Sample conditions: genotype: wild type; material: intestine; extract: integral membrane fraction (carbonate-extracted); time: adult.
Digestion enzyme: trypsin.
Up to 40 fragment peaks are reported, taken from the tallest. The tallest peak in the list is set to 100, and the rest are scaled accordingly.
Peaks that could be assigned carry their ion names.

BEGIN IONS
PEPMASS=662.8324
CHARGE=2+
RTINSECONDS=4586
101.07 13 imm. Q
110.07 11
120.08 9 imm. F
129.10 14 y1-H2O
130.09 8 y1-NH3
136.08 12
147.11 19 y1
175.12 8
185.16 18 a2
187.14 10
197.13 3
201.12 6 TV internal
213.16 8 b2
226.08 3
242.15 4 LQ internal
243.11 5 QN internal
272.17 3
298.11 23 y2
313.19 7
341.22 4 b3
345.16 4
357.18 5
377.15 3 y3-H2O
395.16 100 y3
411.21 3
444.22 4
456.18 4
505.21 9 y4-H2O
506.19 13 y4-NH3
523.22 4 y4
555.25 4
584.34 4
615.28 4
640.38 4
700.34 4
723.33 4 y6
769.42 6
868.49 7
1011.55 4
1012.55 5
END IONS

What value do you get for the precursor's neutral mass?
1323.650 Da, from (m/z − 1.00728) × 2.

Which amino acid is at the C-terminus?
Lysine (K).

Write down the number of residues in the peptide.
The peptide has 11 residues.

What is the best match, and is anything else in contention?
  VLQNFTVQPC[Trioxidation]K (0.90)

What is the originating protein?
Cytochrome P450 3A13 (Cyp3a13, Q64464), residues 459 to 469.

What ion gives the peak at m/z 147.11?
The peak at m/z 147.11 is y1: the last residue (K), charge 1+.